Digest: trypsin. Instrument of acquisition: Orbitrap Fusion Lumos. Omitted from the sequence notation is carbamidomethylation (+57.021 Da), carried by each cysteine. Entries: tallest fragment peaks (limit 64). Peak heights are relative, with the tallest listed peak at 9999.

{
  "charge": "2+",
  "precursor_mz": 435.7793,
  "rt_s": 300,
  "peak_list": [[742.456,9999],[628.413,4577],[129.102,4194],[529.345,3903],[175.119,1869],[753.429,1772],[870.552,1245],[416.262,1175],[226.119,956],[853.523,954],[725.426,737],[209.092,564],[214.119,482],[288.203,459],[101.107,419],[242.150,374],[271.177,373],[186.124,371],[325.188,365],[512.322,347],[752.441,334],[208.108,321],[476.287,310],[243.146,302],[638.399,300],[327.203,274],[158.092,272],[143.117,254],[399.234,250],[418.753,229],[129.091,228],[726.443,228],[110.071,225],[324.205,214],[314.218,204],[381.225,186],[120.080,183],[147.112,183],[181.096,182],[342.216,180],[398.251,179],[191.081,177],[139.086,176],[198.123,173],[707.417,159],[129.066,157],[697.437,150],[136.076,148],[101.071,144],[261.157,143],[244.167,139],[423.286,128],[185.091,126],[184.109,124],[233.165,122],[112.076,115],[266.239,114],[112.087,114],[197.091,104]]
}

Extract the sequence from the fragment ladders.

Precursor: m/z 435.7793; charge: 2+; neutral mass: 869.544 Da.

From a start of water plus a proton (19.018), the y ions read from the C-terminal end:
y1 175.119: +156.101 = R
y2 288.203: +113.084 = L/I
y3 416.262: +128.059 = Q
y4 529.345: +113.083 = L/I
y5 628.413: +99.068 = V
y6 742.456: +114.043 = N
MH+ minus the last y ion: 128.10 = K

For the b series, read from the N-terminus and start from a proton (1.007):
b2 243.146: +242.139 = a gap that may be E + L/I, or K + N (this step gives no order)
b3 342.216: +99.070 = V

Sequence matched: KNVLQLR (theoretical mass 869.545 Da). The ladders do not distinguish L from I.

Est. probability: 99%
Ion assignments: 101.071: imm. Q; 101.107: a1; 112.087: imm. R-NH3; 158.092: y1-NH3; 175.119: y1; 186.124: int(NV-CO); 214.119: int(NV); 226.119: b2-NH3; 242.150: int(LQ); 243.146: b2; 271.177: y2-NH3; 288.203: y2; 314.218: a3; 324.205: b3-H2O; 325.188: b3-NH3; 327.203: int(NVL); 342.216: b3; 398.251: y3-H2O; 399.234: y3-NH3; 416.262: y3; 512.322: y4-NH3; 529.345: y4; 628.413: y5; 725.426: y6-NH3; 742.456: y6; 870.552: parent